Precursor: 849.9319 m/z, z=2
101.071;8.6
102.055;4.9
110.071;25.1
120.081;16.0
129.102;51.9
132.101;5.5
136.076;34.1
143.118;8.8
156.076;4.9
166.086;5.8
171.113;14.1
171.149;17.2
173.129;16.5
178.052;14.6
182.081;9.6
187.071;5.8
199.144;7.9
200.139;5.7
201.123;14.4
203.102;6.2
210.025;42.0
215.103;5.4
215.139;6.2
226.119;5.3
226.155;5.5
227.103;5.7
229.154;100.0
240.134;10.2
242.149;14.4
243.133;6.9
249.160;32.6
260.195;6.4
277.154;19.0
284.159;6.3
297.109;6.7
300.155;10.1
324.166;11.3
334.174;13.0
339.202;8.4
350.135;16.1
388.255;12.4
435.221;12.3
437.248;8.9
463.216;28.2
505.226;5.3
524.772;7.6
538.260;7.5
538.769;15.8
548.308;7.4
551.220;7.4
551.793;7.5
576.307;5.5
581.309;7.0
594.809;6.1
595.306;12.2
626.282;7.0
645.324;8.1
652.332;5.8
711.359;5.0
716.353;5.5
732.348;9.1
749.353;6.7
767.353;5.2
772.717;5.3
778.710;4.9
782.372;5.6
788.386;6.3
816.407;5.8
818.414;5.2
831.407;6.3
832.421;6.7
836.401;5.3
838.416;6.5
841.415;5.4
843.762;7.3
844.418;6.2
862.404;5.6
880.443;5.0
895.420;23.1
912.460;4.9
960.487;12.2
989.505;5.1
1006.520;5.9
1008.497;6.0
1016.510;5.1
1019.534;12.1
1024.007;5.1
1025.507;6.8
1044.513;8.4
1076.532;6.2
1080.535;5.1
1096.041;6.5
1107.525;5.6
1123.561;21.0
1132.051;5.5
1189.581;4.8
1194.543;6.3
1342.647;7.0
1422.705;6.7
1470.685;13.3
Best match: IYGEIYSDSSKVQPL - 99%
Explained intensity: 33%
Bonds covered: 8 of 14
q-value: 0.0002
From protein: Ryanodine receptor 2 (RYR2, Q92736)
Taxon: Homo sapiens
Order not fixed by the main ion series: I1-Y2, S7-V12
Fragment assignments: 101.071 is immonium Q, 102.055 is immonium E, 132.101 is y1, 136.076 is immonium Y, 229.154 is y2, 249.160 is a2, 277.154 is b2, 300.155 is int(GEI), 334.174 is b3, 339.202 is y3-H2O, 350.135 is int(YGE), 435.221 is a4, 463.216 is b4, 548.308 is a5, 576.307 is b5, 841.415 is prec-NH3^2, 960.487 is y9, 1123.561 is y10, 1342.647 is b12, 1422.705 is y13

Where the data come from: Biological source: Homo sapiens. For digestion, chymotrypsin was used. Setup: Q Exactive Plus, HCD.